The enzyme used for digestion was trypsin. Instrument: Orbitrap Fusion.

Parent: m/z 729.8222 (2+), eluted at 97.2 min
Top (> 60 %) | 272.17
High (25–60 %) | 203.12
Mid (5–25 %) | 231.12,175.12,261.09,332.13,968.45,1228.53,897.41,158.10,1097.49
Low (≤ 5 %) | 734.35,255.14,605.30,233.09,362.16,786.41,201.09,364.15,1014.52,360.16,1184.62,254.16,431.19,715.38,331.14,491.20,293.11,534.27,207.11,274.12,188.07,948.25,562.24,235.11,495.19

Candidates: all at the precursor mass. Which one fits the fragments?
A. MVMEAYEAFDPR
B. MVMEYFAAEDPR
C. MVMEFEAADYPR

MVMEAYEAFDPR, option A.

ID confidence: 0.99
Peaks accounted for:
175.12	y1+
272.17	y2+
534.27	y4+
605.30	y5+
734.35	y6+
897.41	y7+
968.45	y8+
1097.49	y9+
1228.53	y10+
231.12	b2+
362.16	b3+
491.20	b4+
562.24	b5+
254.16	y2-H2O+
255.14	y2-NH3+
203.12	a2+
201.09	int(EA)
207.11	int(AY-CO)
233.09	int(ME-CO)
235.11	int(AY)
261.09	int(ME)
293.11	int(YE)
332.13	int(MEA)
360.16	int(VME)
364.15	int(EAY)
431.19	int(VMEA)
495.19	int(MEAY)